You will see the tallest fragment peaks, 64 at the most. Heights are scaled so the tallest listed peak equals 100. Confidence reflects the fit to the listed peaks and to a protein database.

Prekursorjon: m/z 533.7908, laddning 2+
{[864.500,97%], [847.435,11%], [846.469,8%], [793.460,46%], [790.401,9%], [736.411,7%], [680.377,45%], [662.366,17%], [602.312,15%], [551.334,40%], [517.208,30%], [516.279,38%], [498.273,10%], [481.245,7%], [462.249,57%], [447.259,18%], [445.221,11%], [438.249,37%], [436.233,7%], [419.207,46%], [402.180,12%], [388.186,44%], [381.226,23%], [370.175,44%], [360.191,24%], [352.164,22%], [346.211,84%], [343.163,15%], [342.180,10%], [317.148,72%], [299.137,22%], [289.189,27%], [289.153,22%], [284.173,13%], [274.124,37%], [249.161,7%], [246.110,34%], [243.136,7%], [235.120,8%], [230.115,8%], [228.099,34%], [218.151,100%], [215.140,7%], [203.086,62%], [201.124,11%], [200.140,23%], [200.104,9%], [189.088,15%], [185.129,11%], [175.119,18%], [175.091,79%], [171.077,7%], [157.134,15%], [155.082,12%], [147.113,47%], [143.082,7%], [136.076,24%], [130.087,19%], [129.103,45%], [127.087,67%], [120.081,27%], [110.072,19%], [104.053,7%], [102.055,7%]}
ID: AMALELGPHK
Estimated confidence: 99%
Molecular formula: C47H79N13O13S | Monoisotopic mass: 1065.5641 Da | Error: +2.8 ppm | Explained intensity: 37% | Bonds covered: 9 of 9 | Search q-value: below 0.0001 | Source protein: L-xylulose reductase (DCXR, A0A6J2FQ35) | Neutral mass: 1065.567 Da
Marked peaks:
102.055: immonium E
104.053: immonium M
110.072: immonium H
129.103: y1-H2O
130.087: y1-NH3
147.113: y1
175.091: a2
203.086: b2
274.124: b3
284.173: y2
381.226: y3
438.249: y4
498.273: y9(2+)
551.334: y5
662.366: y6-H2O
680.377: y6
793.460: y7
864.500: y8

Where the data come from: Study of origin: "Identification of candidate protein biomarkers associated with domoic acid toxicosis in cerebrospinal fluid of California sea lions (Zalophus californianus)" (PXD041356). The sample was taken from Zalophus californianus. Recorded for this sample: material: cerebrospinal fluid; setting: stranded animals in rehabilitation, collected post-mortem. The enzyme used for digestion was trypsin. Acquisition instrument: Orbitrap Fusion Lumos.